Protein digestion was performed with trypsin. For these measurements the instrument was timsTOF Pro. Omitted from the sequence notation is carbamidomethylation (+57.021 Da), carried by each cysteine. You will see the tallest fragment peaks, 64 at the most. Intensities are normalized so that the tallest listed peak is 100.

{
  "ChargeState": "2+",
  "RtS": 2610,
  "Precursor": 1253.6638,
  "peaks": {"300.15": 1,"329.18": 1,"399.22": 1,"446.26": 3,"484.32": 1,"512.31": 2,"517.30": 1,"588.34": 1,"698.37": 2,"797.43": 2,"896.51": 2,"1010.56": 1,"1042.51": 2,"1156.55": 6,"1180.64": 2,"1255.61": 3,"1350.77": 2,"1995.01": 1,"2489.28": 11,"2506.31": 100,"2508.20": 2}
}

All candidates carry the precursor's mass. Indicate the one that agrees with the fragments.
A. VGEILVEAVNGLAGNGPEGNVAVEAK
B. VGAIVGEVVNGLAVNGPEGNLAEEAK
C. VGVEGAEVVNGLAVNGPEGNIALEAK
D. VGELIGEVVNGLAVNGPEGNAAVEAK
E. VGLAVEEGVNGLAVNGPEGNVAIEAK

(D)

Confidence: secure, 99%
Labelled peaks:
* 329.18 = y3-H2O+
* 399.22 = b4+
* 446.26 = y4+
* 484.32 = a5+
* 512.31 = b5+
* 517.30 = y5+
* 588.34 = y6+
* 698.37 = b7+
* 797.43 = b8+
* 896.51 = b9+
* 1010.56 = b10+
* 1042.51 = y11+
* 1156.55 = y12+
* 1180.64 = b12+
* 1255.61 = y13+
* 1350.77 = b14+
* 1995.01 = y21+
* 2506.31 = precursor+